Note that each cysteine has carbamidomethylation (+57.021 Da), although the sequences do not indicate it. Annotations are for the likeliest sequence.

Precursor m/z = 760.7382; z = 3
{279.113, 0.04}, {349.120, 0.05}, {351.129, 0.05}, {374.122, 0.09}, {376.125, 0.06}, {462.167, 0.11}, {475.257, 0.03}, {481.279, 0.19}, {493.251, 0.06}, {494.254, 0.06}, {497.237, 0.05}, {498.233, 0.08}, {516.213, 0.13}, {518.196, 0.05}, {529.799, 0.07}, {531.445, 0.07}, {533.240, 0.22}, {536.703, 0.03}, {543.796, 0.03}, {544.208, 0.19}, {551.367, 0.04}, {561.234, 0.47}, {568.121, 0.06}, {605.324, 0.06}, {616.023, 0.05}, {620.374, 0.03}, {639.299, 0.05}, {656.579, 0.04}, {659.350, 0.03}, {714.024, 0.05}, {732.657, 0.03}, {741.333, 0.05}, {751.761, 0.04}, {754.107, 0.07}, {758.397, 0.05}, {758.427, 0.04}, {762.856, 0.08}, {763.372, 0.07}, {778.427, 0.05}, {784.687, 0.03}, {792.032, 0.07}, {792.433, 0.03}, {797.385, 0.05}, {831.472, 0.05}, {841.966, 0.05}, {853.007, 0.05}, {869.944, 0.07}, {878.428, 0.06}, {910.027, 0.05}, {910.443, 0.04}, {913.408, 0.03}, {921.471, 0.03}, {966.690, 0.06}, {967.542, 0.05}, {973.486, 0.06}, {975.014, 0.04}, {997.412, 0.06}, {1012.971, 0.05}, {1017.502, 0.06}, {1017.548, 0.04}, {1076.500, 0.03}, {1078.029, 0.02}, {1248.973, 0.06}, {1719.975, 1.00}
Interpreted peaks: 758.40 y8; 1719.98 y18; 910.03 y19++ +V; 462.17 b4; 561.23 b5 +V; 913.41 b9; 497.24 b5-CH4SO; 544.21 b5-NH3; 533.24 a5; 481.28 internal PPSAK
Peptide: AEM[Oxidation]NVPPSAKPGLTIVGAGPETK (possible)
Precursor neutral mass: 2279.193 Da

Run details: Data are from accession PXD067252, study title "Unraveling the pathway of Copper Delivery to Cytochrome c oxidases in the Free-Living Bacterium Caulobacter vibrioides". Organism: Caulobacter vibrioides NA1000. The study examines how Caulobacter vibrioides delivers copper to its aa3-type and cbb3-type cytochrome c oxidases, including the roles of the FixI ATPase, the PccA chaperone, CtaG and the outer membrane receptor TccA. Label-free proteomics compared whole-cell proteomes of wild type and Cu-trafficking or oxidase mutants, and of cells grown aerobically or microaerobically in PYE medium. Recorded for this sample: strain: NA1000; material: whole cells. Protein digestion was performed with trypsin. Mass spectrometer: timsTOF Pro.